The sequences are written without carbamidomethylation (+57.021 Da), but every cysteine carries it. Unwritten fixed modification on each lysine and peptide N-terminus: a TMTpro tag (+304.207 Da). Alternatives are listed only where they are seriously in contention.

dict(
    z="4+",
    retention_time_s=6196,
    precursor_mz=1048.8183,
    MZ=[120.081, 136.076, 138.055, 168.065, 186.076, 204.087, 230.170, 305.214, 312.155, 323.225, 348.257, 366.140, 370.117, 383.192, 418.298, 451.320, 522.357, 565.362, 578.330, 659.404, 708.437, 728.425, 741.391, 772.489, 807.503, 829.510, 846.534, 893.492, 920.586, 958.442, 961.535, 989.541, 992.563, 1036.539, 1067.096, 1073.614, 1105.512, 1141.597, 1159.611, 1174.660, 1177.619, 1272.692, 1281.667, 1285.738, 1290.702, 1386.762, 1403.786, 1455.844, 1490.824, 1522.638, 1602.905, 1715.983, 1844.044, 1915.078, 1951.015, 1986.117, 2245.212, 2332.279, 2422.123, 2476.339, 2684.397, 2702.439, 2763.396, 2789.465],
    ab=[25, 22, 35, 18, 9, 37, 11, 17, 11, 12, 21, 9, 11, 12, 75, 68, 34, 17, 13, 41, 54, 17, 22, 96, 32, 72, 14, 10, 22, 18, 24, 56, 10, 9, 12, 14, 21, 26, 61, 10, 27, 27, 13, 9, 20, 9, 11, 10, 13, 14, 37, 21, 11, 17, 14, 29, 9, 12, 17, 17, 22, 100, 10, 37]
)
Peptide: LPSGIGCSTILSPEGSAQFAAQIFGLNNHLVWAK
P(correct): 99%
Modified residues: only the fixed ones
Elemental formula: C178[13C]14H301N45[15N]4O53S
Calculated monoisotopic mass: 4191.2436 Da
Share of listed intensity explained: 67%
Bond coverage: 24 of 33
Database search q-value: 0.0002
Order not shown by the fragments: P2-G4, S8-T9, P13-E14, G15-S16, A17-Q18, G25-L26, N27-H29
Annotated peaks: y1 451.32; y2 522.36; y3 708.44; y4 807.50; y5 920.59; y8 1285.74; y10 1455.84; y10(2+) 728.43; y11 1602.91; y12 1715.98; y13 1844.04; y14 1915.08; y15 1986.12; y16(2+) 1067.10; y18 2332.28; y20 2476.34; y22 2702.44; y23 2789.47; b1 418.30; b4 659.40; b5 772.49; b6 829.51; b7 989.54; b9 1177.62; b10 1290.70; b11 1403.79; b12 1490.82; b9-H2O 1159.61; b10-H2O 1272.69; imm(F) 120.08; tag ion 305.21

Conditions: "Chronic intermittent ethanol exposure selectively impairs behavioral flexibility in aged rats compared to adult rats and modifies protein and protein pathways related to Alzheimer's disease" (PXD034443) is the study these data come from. Sample species: Rattus norvegicus. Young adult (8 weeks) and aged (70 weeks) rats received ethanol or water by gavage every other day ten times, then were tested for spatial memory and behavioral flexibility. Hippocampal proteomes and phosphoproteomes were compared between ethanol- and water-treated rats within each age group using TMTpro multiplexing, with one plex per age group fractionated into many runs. Sample details: material: hippocampus; time: aged (70 weeks old at start); tmt mix: ethanol gavage and water gavage rats; fraction: 24. Digested with trypsin. The experiment used Q Exactive HF as its mass spectrometer.